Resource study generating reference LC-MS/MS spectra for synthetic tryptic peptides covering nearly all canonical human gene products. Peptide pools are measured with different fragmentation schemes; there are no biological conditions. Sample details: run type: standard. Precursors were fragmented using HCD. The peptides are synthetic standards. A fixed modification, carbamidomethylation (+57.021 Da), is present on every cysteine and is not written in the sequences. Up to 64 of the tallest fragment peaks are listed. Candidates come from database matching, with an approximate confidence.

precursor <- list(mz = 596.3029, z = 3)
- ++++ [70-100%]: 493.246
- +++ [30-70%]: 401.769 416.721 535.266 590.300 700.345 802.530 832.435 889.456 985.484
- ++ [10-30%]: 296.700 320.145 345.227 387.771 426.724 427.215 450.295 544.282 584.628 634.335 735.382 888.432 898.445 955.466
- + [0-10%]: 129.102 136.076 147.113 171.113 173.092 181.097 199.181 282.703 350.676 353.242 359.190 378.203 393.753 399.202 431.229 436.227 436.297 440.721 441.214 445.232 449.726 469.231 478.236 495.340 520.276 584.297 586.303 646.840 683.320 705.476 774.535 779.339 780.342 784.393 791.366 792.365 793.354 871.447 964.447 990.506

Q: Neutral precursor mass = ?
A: Applying (m/z − 1.00728) × 3 yields 1785.887 Da.

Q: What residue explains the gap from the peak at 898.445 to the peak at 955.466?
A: That is a gap of 57.021, so it matches glycine (G) (residue mass 57.021).

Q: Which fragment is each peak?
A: 889.456 [y8], 590.300 [parent-H2O+++], 832.435 [y7], 700.345 [b6], 535.266 [y4], 416.721 [y7++], 735.382 [y6], 634.335 [y5], 544.282 [y10++], 898.445 [b8], 955.466 [b9], 469.231 [b9-H2O++], 449.726 [b8++], 440.721 [b8-H2O++], 445.232 [y8++], 683.320 [b6-NH3], 436.227 [y8-H2O++], 350.676 [b6++], 359.190 [y6-H2O++], 990.506 [y9], 586.303 [b5], 441.214 [b8-NH3++], 871.447 [y8-H2O], 478.236 [b9++], 399.202 [b7++]

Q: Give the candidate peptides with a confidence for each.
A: SPKLCNPTGPTVSCLR
Certainty: almost certain
Other contenders: -

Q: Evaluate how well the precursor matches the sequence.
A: Error +0.2 ppm vs. calculated m/z 596.3028.